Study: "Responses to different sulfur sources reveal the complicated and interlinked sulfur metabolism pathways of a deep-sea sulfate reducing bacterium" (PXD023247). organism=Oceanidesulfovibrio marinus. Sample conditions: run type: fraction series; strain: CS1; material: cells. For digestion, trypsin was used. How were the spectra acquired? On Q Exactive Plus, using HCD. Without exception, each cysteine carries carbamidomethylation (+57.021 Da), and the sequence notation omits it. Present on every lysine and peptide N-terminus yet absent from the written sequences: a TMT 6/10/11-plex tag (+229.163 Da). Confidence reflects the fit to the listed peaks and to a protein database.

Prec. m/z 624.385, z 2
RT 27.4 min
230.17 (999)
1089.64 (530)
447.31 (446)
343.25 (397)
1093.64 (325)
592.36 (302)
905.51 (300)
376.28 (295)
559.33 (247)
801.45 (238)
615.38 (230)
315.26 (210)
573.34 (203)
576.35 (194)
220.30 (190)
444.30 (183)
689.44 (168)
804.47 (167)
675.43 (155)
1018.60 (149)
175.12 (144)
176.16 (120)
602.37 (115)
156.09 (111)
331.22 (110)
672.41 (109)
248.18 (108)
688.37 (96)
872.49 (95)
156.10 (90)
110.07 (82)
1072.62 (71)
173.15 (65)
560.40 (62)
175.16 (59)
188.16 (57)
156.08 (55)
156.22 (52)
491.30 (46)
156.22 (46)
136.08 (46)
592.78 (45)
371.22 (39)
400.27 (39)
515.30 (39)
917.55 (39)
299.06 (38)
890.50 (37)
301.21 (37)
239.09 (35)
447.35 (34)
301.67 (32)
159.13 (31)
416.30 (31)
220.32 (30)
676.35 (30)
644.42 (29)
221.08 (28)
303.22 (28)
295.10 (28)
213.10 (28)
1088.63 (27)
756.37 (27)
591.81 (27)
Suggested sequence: LTEVEAK
P(correct): 80%
Measured neutral mass: 1246.755 Da
Annotated peaks: 376.28 (y1), 447.31 (y2), 576.35 (y3), 675.43 (y4), 804.47 (y5), 905.51 (y6), 343.25 (b1), 444.30 (b2), 573.34 (b3), 672.41 (b4), 801.45 (b5), 872.49 (b6), 559.33 (y3-17), 315.26 (a1), 416.30 (a2), 644.42 (a4), 615.38 (prec-18^2), 230.17 (whole tag)